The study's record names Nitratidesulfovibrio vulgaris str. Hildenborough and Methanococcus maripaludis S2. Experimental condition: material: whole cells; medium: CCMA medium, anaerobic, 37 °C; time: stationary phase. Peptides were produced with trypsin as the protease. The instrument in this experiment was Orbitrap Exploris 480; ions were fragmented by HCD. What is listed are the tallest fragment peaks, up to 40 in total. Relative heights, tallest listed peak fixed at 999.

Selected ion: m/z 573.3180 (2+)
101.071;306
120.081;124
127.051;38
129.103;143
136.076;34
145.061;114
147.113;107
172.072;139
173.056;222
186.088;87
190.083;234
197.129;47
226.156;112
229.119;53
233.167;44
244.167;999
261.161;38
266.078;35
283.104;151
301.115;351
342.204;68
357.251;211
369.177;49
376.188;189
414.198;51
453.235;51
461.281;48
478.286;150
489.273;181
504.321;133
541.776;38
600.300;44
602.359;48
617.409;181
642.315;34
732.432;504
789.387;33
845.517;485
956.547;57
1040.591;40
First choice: DGQLDLFLPK, 0.99
Molecular formula: C53H84N12O16; Monoisotopic mass: 1144.6128 Da; Cleavages seen: 8 of 9; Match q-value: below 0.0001; Precursor neutral mass: 1144.621 Da; Stretches of unproven order: D1-G2
Peak annotations:
147.113,y1
244.167,y2
357.251,y3
504.321,y4
617.409,y5
732.432,y6
845.517,y7
173.056,b2
301.115,b3
414.198,b4
642.315,b6
789.387,b7
129.103,y1-H2O
226.156,y2-H2O
956.547,y8-NH3
478.286,y8-H2O 2+
283.104,b3-H2O
145.061,a2
186.088,int(GQ)
229.119,int(LD)
233.167,int(LF-CO)
261.161,int(LF)
342.204,int(LDL)
376.188,int(DLF)
489.273,int(LDLF)
101.071,Q immonium
120.081,F immonium